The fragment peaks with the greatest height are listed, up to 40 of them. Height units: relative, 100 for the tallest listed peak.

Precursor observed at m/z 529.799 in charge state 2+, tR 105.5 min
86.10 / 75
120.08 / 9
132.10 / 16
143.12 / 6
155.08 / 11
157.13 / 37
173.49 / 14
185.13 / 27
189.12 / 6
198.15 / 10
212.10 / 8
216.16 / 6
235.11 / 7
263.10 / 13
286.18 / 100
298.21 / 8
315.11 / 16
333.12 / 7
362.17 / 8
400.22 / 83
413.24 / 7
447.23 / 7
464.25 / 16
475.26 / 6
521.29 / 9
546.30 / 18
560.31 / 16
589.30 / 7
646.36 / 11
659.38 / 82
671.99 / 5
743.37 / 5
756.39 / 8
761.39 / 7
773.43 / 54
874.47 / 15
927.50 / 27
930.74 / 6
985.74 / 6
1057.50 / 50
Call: ALIDFVNPGI 99%
Formula: C50H79N11O14 | Intensity explained: 79% | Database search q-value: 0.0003 | Taxon: Homo sapiens
Identified fragments: 132.10 -> y1 | 189.12 -> y2 | 286.18 -> y3 | 400.22 -> y4 | 646.36 -> y6 | 761.39 -> y7 | 874.47 -> y8 | 185.13 -> b2 | 298.21 -> b3 | 413.24 -> b4 | 560.31 -> b5 | 659.38 -> b6 | 773.43 -> b7 | 927.50 -> b9 | 743.37 -> y7-H2O | 756.39 -> b7-NH3 | 157.13 -> a2 | 521.29 -> p-NH3²⁺ | 155.08 -> internal-PG | 212.10 -> internal-NP | 235.11 -> internal-DF-CO | 263.10 -> internal-DF | 362.17 -> internal-DFV | 475.26 -> internal-IDFV | 86.10 -> Imm-L/I | 120.08 -> Imm-F

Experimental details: The sample comes from Homo sapiens. Protease: none. Data were collected on Orbitrap Fusion.